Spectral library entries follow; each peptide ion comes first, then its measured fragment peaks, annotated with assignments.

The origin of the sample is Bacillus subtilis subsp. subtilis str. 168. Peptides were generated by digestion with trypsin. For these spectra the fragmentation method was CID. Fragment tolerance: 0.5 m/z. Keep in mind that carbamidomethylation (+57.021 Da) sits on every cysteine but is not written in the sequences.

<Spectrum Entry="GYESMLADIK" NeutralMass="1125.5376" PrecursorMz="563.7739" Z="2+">
<mz>193.06 221.04 260.22 350.24 375.29 385.36 437.22 446.34 447.31 453.92 493.33 541.56 543.28 545.68 546.60 547.40 550.16 554.97 555.93 652.63 663.46 681.50 682.61 685.61 690.47 718.95 722.54 731.87 738.85 739.68 752.40 753.40 777.51 778.57 787.76 867.50 906.53 907.61 980.49 981.60</mz>
<intensity>276 277 172 126 404 77 77 410 90 142 228 82 117 106 134 147 167 999 68 188 91 670 526 172 208 93 94 94 280 316 315 92 702 296 65 111 548 223 155 82</intensity>
<annotation>"a2" "b2" "y2" "b3" "y3" "" "b4" "y4" "y4 M+1" "y8++" "" "" "" "" "" "" "" "prec-H2O++" "" "" "" "b6" "" "" "y6" "" "" "" "" "" "b7" "b7 M+1" "y7" "y7 M+1" "" "b8" "y8" "y8 M+1" "b9" "b9 M+1"</annotation>
</Spectrum>
Estimated probability: 0.99

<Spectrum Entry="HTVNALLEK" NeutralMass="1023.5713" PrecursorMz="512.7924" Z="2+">
<mz>187.12 239.09 276.16 375.42 389.35 438.11 444.49 445.39 466.02 474.48 475.33 481.85 490.65 494.49 495.48 497.19 499.92 502.77 503.91 504.87 618.39 636.46 687.50 731.53 749.52 786.54 787.61 807.46 808.47 818.44 860.60 878.56 887.57 888.68 897.60</mz>
<intensity>12 24 14 10 12 13 11 13 11 84 11 15 15 27 26 10 14 28 999 17 15 21 17 17 19 81 10 19 32 15 23 20 64 11 25</intensity>
<annotation>"" "b2" "" "" "y3" "" "" "" "" "" "" "" "" "" "" "" "" "" "prec-H2O++" "" "" "b6" "" "" "b7" "y7" "y7 M+1" "" "" "" "b8-H2O" "b8" "y8" "y8 M+1" ""</annotation>
</Spectrum>
Estimated probability: 0.99